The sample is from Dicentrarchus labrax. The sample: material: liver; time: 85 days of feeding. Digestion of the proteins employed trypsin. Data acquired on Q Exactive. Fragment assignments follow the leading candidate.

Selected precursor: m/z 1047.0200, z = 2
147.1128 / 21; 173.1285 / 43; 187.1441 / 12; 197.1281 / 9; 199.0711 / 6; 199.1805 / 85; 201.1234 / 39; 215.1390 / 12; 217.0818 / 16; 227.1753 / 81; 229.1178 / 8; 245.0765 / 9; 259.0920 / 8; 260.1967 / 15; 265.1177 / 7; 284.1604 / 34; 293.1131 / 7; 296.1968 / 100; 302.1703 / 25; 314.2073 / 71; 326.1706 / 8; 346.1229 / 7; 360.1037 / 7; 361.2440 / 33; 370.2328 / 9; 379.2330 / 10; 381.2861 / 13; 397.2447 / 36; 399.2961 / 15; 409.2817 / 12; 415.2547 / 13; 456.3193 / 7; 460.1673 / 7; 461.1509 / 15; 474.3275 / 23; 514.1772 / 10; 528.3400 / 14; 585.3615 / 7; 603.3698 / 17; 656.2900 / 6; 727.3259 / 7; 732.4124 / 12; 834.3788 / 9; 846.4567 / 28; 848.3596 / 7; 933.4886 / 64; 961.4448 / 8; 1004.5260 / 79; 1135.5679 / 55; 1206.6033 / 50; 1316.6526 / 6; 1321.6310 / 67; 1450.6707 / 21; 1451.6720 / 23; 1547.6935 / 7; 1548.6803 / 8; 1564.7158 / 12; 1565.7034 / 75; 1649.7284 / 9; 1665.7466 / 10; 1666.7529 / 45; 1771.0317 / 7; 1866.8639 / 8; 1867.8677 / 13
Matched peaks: y1 (147.1128), internal LS-CO (173.1285), internal LT-CO (187.1441), internal LT-H2O (197.1281), internal TN[+0.9840]-H2O (199.0711), a2 (199.1805), internal LS (201.1234), internal LT (215.1390), internal TN[+0.9840] (217.0818), b2 (227.1753), internal N[+0.9840]E (245.0765), internal EE (259.0920), y2 (260.1967), internal SLT-H2O (284.1604), b3-H2O (296.1968), internal SLT (302.1703), b3 (314.2073), internal TN[+0.9840]E (346.1229), internal N[+0.9840]ED (360.1037), y3 (361.2440), b4-H2O (409.2817), internal LSLT (415.2547), y4-H2O (456.3193), internal SNEE (460.1673), internal TN[+0.9840]ED (461.1509), y4 (474.3275), b5 (528.3400), y5-H2O (585.3615), y5 (603.3698), y6 (732.4124), y7 (846.4567), y8 (933.4886), y9 (1004.5260), y10 (1135.5679), y11 (1206.6033), y12 (1321.6310), y13 (1450.6707), y13 iso1 (1451.6720), y14-H2O (1547.6935), y14-NH3 (1548.6803), y14 (1565.7034), y15-NH3 (1649.7284), y15 (1666.7529), y17 (1866.8639), y17 iso1 (1867.8677)
Interpretation: LLSLTN[+0.9840]EDAMASNEELTIK (fairly high, 95%)
Modifications: deamidation on N6; Molecular formula: C88H149N21O35S; Explained intensity: 87%; Backbone bonds with an ion: 17 of 18; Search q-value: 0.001; Measured neutral mass: 2092.025 Da; Stretches of unproven order: none